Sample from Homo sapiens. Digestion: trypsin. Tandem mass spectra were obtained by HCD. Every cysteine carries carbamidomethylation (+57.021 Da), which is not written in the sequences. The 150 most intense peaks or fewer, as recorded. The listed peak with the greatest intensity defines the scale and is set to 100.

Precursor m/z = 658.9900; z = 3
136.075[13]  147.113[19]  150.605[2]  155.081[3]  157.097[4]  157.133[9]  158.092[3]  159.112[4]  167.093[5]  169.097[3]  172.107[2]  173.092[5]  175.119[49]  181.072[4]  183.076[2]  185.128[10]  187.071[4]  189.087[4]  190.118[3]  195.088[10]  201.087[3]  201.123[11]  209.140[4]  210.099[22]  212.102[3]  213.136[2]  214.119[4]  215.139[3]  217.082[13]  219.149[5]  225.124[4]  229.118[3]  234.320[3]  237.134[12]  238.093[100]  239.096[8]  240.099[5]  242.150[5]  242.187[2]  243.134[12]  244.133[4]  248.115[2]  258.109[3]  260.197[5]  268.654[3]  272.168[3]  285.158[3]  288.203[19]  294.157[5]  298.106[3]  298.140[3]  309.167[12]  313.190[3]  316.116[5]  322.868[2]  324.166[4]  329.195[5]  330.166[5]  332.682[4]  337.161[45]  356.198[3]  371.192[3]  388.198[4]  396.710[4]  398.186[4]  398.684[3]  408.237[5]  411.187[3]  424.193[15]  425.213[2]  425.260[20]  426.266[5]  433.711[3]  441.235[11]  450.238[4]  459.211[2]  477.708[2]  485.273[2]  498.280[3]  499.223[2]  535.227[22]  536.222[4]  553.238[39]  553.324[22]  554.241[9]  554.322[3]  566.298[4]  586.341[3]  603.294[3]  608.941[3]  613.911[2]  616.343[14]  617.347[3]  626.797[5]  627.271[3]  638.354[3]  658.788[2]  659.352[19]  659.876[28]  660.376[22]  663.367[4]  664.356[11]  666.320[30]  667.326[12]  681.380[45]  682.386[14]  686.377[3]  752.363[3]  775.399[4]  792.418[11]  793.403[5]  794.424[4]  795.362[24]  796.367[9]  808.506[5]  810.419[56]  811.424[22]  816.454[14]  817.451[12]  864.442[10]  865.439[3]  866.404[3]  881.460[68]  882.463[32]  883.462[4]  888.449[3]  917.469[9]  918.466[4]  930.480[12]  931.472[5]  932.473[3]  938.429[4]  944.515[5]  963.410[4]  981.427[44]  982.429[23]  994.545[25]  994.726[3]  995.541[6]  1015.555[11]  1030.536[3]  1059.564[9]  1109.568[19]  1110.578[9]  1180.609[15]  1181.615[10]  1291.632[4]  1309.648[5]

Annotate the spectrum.
157.133 is LA-CO internal | 158.092 is y(1)-NH3 | 173.092 is EA-CO internal | 175.119 is y(1) | 183.076 is EA-H2O internal | 185.128 is LA internal | 187.071 is AD internal | 189.087 is SE-CO internal | 201.087 is EA internal | 201.123 is DL-CO internal | 209.140 is HV-CO internal | 210.099 is a(2) | 213.136 is y(3)++ | 215.139 is EL-CO internal | 217.082 is SE internal | 225.124 is EL-H2O internal | 229.118 is DL internal | 237.134 is HV internal | 238.093 is b(2) | 239.096 is b(2) 13C | 240.099 is EQ-H2O internal | 243.134 is EL internal | 258.109 is EQ internal | 268.654 is y(4)-NH3++ | 288.203 is y(2) | 298.106 is EAD-H2O internal | 309.167 is a(3) | 316.116 is EAD internal | 324.166 is HVS internal | 330.166 is SEL internal | 332.682 is y(5)-NH3++ | 337.161 is b(3) | 371.192 is ADLA internal | 396.710 is y(6)-H2O++ | 398.186 is b(7)++ | 398.684 is b(7)++ 13C | 408.237 is y(3)-NH3 | 424.193 is b(4) | 425.260 is y(3) | 426.266 is y(3) 13C | 441.235 is y(7)++ | 459.211 is SELE internal | 535.227 is b(5)-H2O | 553.238 is b(5) | 553.324 is y(4) | 554.241 is b(5) 13C | 554.322 is y(4) 13C | 664.356 is y(5)-NH3 | 666.320 is b(6) | 667.326 is b(6) 13C | 681.380 is y(5) | 682.386 is y(5) 13C | 792.418 is y(6)-H2O | 793.403 is y(6)-NH3 | 795.362 is b(7) | 796.367 is b(7) 13C | 810.419 is y(6) | 811.424 is y(6) 13C | 866.404 is b(8) | 881.460 is y(7) | 882.463 is y(7) 13C | 883.462 is y(7) 13C2 | 963.410 is b(9)-H2O | 981.427 is b(9) | 982.429 is b(9) 13C | 994.545 is y(8) | 995.541 is y(8) 13C | 1109.568 is y(9) | 1110.578 is y(9) 13C | 1180.609 is y(10) | 1181.615 is y(10) 13C | 1291.632 is y(11)-H2O | 1309.648 is y(11)

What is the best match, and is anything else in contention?
(carb)-GHVSELEADLAEQQHLR
ID confidence: near certain

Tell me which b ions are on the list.
b2, b3, b4, b5, b6, b7, b8 and b9.